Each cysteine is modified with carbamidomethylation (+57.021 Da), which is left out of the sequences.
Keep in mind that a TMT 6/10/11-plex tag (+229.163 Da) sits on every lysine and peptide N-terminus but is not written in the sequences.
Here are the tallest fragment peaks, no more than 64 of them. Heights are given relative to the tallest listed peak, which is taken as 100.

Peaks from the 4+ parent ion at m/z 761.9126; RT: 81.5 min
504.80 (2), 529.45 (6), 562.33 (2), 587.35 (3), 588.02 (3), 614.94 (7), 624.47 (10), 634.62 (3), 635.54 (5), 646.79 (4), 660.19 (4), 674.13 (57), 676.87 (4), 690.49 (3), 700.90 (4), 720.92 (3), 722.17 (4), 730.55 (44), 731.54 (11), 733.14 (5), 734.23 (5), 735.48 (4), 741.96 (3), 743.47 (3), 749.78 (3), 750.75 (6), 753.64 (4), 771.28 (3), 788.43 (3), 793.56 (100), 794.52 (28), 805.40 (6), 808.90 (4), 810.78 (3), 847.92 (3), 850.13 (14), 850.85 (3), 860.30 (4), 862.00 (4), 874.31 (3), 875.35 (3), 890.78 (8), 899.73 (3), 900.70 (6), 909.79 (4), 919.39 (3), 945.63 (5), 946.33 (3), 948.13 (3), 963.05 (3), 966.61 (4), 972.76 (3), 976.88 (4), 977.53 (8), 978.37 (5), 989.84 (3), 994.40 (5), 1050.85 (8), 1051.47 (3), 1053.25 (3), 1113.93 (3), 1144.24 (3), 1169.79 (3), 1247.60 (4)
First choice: MIICLEEEVLPFIPSASEHMLK, probability 90%
PTMs: only the fixed ones
Theoretical neutral mass: 3043.6202 Da
Precursor mass error: +0.4 ppm
Matched intensity: 48%
Bond coverage: 4 of 21
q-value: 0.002
Protein: Exportin-T (XPOT, O43592)
Precursor neutral mass: 3043.621 Da
Marked peaks: y12++ = 793.56, y13++ = 850.13, b3 = 587.35, b8 = 1247.60, b8++ = 624.47, b9++ = 674.13, b10++ = 730.55

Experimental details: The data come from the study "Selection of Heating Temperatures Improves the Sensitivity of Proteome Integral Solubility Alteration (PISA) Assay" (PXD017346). Species sampled: Homo sapiens. Sample conditions: material: cell line lysate. Digestion enzyme: trypsin. The spectra come from Orbitrap Fusion, and fragmentation was by CID. Fragments were measured at unit resolution, so match them within 0.5 m/z.